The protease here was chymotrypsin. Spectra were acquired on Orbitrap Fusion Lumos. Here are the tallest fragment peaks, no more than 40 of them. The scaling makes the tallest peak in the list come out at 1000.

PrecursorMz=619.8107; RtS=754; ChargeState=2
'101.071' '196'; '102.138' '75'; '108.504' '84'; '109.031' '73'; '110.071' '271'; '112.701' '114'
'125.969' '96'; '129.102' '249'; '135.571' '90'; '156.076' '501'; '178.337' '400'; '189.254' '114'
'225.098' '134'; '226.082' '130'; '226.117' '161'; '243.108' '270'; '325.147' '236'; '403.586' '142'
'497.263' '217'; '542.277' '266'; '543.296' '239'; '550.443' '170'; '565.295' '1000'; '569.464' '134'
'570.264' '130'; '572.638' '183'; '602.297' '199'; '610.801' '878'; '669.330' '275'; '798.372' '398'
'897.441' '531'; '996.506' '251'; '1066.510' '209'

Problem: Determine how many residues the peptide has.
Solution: Length: 10 residues.

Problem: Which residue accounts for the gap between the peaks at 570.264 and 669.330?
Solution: The spacing of 99.066 matches valine (V), whose residue mass is 99.068.

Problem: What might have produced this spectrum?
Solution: QNVVEVREEH (confident)

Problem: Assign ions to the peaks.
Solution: 156.076: y1, 570.264: y4, 669.330: y5, 798.372: y6, 897.441: y7, 996.506: y8, 243.108: b2, 542.277: b9(2+), 225.098: b2-18, 226.082: b2-17, 325.147: b3-17, 1066.510: b9-17, 101.071: a1, 610.801: prec-18(2+), 110.071: immonium H

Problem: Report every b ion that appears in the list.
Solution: b2 and b9.

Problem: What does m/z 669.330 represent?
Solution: That's y5 at m/z 669.330, in other words the last 5 residues (VREEH), charge 1+.

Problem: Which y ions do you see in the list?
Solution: y1, y4, y5, y6, y7 and y8.